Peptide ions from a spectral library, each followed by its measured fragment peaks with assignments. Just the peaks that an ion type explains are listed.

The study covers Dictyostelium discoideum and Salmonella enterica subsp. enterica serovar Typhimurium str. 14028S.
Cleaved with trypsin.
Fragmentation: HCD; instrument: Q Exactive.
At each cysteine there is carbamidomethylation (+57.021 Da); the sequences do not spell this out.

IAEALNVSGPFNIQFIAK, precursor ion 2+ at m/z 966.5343
120.081, 90 "Imm-F" / 129.102, 63 "y_1-18"
130.087, 55 "y_1-17" / 147.112, 216 "y_1"
157.132, 220 "a_2" / 185.128, 533 "b_2"
200.139, 60 "y_2-18" / 201.086, 207 "int(AE)"
218.149, 249 "y_2" / 228.134, 177 "int(LN)"
272.124, 388 "int(AEA)" / 299.170, 109 "int(ALN)"
314.170, 443 "b_3" / 327.201, 108 "int(LNV)"
331.232, 111 "y_3" / 357.213, 238 "a_4"
359.168, 55 "int(PFN)" / 385.206, 658 "b_4"
398.237, 74 "int(ALNV)" / 428.212, 80 "int(EALN)"
478.300, 106 "y_4" / 498.293, 67 "b_5"
595.309, 111 "b_6-17" / 606.356, 236 "y_5"
612.330, 78 "b_6" / 694.373, 67 "b_7-17"
711.397, 88 "b_7" / 719.444, 63 "y_6"
833.482, 55 "y_7" / 1077.599, 324 "y_9"
1134.621, 468 "y_10" / 1204.627, 63 "y_11-17"
1221.659, 999 "y_11" / 1417.731, 55 "y_13-17"
1434.754, 325 "y_13"
Match confidence: 0.99

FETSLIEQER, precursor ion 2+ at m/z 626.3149
101.071, 52 "Imm-Q" / 102.055, 77 "Imm-E"
120.081, 999 "Imm-F" / 161.092, 15 "int(TS-28)"
171.076, 40 "int(TS-18)" / 173.127, 79 "int(SL-28)"
175.119, 175 "y_1" / 183.112, 15 "int(SL-18)"
189.087, 60 "int(TS)" / 201.123, 212 "int(SL)"
215.137, 22 "int(IE-28)" / 243.132, 21 "int(IE)"
249.122, 842 "a_2" / 277.117, 597 "b_2"
284.159, 100 "int(TSL-18)" / 302.171, 50 "int(TSL)"
304.161, 44 "y_2" / 360.155, 60 "b_3-18"
378.165, 57 "b_3" / 415.192, 18 "y_3-17"
432.217, 159 "y_3" / 447.188, 55 "b_4-18"
479.251, 44 "y_8-18^2" / 543.253, 48 "y_4-18"
544.237, 20 "y_4-17" / 560.270, 18 "b_5-18"
561.261, 466 "y_4" / 657.322, 15 "y_5-17"
674.344, 702 "y_5" / 787.428, 345 "y_6"
856.451, 21 "y_7-18" / 874.459, 468 "y_7"
957.493, 55 "y_8-18" / 975.507, 941 "y_8"
1086.537, 60 "y_9-18" / 1104.551, 118 "y_9"
Match confidence: 0.99

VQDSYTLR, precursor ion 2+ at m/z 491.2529
101.071, 59 "Imm-Q" / 136.075, 507 "Imm-Y"
158.091, 24 "y_1-17" / 175.118, 311 "y_1"
200.138, 28 "a_2" / 211.107, 155 "b_2-17"
215.138, 25 "int(TL)" / 228.133, 175 "b_2"
244.092, 88 "int(QD)" / 251.101, 47 "int(SY)"
271.175, 44 "y_2-17" / 288.203, 83 "y_2"
343.158, 19 "b_3" / 389.250, 147 "y_3"
432.712, 271 "y_7-18^2" / 552.312, 97 "y_4"
639.344, 377 "y_5" / 736.364, 46 "y_6-18"
754.369, 999 "y_6" / 865.402, 185 "y_7-17"
882.425, 150 "y_7"
Match confidence: 0.99

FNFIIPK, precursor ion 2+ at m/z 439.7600
120.081, 999 "Imm-F" / 129.102, 103 "y_1-18"
130.086, 46 "y_1-17" / 147.113, 118 "y_1"
211.144, 27 "int(IP)" / 226.154, 107 "y_2-18"
233.165, 46 "int(FI-28)" / 234.123, 55 "a_2"
244.165, 749 "y_2" / 245.092, 111 "b_2-17"
261.159, 76 "int(FI)" / 262.118, 243 "b_2"
357.249, 125 "y_3" / 375.202, 162 "int(NFI)"
392.159, 10 "b_3-17" / 409.186, 81 "b_3"
470.335, 34 "y_4" / 488.286, 20 "int(NFII)"
617.401, 89 "y_5" / 714.415, 29 "y_6-17"
731.447, 56 "y_6"
Match confidence: 0.99

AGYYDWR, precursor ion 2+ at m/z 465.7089
101.071, 57 "a_2" / 129.065, 89 "b_2"
136.075, 999 "Imm-Y" / 158.091, 30 "y_1-17"
159.091, 28 "Imm-W" / 175.119, 175 "y_1"
292.129, 18 "b_3" / 344.168, 15 "y_2-17"
361.196, 712 "y_2" / 442.157, 14 "int(YYD)"
459.196, 13 "y_3-17" / 476.224, 156 "y_3"
622.261, 14 "y_4-17" / 639.286, 293 "y_4"
802.340, 95 "y_5" / 859.369, 165 "y_6"
Match confidence: 0.99